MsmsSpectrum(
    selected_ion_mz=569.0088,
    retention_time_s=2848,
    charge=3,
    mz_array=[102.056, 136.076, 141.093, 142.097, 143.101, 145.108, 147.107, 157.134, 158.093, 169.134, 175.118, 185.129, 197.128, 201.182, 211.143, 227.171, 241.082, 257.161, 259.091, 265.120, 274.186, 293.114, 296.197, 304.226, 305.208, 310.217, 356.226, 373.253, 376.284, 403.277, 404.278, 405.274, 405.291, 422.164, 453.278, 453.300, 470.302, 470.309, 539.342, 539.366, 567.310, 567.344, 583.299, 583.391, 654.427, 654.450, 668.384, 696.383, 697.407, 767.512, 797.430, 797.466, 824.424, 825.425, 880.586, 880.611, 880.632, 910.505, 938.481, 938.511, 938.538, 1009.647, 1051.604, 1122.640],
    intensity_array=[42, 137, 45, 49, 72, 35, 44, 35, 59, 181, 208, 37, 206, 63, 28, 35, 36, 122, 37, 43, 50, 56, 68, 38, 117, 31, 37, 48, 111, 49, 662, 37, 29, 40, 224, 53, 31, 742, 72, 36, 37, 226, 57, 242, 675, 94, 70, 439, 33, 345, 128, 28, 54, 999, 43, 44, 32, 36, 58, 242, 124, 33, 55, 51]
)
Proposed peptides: {"[iTRAQ8plex]-VYEELLAIPVVR": "99%"}
Modified residues: an iTRAQ 8-plex tag on the N-terminus
Calculated monoisotopic mass: 1704.0129 Da
Precursor mass error: -4.9 ppm
Backbone bonds with an ion: 11 of 11
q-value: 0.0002
Organism: Mus musculus
Observed mass: 1704.005 Da
Identified fragments: 825.425 -> b4, 470.309 -> y4, 654.427 -> y6, 404.278 -> b1, 696.383 -> b3, 767.512 -> y7, 583.391 -> y5, 938.511 -> b5, 567.344 -> b2, 453.278 -> y4-NH3, 175.118 -> y1, 197.128 -> PV internal, 169.134 -> PV-CO internal, 136.076 -> Y immonium, 797.430 -> a4, 257.161 -> y2-NH3, 376.284 -> a1, 539.342 -> a2, 668.384 -> a3, 296.197 -> PVV internal, 158.093 -> y1-NH3, 293.114 -> YE internal, 1051.604 -> b6, 1122.640 -> b7, 274.186 -> y2, 373.253 -> y3, 880.586 -> y8, 265.120 -> YE-CO internal, 102.056 -> E immonium, 185.129 -> LA internal, 356.226 -> y3-NH3, 259.091 -> EE internal, 241.082 -> EE-H2O internal, 157.134 -> LA-CO internal, 1009.647 -> y9, 211.143 -> IP internal

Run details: The analysed material came from Mus musculus. Digested with trypsin. Run on TripleTOF 5600.